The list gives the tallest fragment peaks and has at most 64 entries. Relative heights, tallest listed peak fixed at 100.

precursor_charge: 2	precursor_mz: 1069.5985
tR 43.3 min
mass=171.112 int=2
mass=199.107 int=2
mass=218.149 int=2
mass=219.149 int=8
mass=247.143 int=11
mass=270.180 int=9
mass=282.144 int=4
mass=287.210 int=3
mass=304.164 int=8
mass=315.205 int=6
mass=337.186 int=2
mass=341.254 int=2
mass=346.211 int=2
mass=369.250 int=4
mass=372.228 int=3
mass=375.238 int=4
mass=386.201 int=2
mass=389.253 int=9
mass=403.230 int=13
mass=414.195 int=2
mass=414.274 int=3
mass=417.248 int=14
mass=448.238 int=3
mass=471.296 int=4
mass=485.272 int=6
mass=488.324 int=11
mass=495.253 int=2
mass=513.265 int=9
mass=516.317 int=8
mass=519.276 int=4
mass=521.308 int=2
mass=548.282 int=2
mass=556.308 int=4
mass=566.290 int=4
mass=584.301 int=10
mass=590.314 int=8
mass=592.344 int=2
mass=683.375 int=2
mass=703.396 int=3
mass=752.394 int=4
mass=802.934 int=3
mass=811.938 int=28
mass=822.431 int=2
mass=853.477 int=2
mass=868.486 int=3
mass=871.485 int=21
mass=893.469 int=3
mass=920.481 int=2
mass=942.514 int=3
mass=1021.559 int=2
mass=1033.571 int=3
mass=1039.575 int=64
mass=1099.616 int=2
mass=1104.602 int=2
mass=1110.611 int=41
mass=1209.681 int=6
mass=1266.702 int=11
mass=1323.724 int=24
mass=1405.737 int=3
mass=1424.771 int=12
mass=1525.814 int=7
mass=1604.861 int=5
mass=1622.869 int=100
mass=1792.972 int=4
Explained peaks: 1622.869 y18, 1039.575 y11, 1110.611 y12, 811.938 y18++, 1323.724 y15, 871.485 y9, 417.248 internal-FVGL, 403.230 b4, 1424.771 y16, 247.143 b2, 1266.702 y14, 488.324 a5, 270.180 internal-VGL, 513.265 internal-PTTGGV, 516.317 b5, 590.314 y6, 304.164 internal-FVG, 219.149 a2, 1525.814 y17, 1209.681 y13, 1604.861 y18-H2O, 519.276 y5, 375.238 a4, 1792.972 y20, 448.238 y4, 703.396 y7, 942.514 y10, 802.934 y18-H2O++, 868.486 y19++, 171.112 internal-GL, 853.477 y9-H2O, 521.308 internal-PAPAIA, 1021.559 y11-H2O, 346.211 b3, 337.186 internal-APAP, 1099.616 b12, 218.149 y2, 414.195 internal-PTTGG, 199.107 internal-PT
Best match: VFVGLPTTGGVAPAPAIAATEAK
Match confidence: confident
Not ruled out: none
Elemental formula: C98H160N24O29 | Calculated mass: 2137.1783 Da | Precursor mass error: +1.9 ppm | Protein match: Mitochondrial phosphate carrier protein 3, mitochondrial (MPT3, Q9FMU6) | Position in protein: 352-374 | Protein's organism: Arabidopsis thaliana | Residues whose order the peaks leave open: V1-F2, P15-A16, T20-E21, A22-K23

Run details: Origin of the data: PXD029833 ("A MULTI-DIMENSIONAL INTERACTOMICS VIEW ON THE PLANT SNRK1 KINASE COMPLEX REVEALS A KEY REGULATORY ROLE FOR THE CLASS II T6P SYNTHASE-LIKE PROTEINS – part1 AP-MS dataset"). The biological source of the sample is Arabidopsis thaliana. Proteolysis was carried out with trypsin.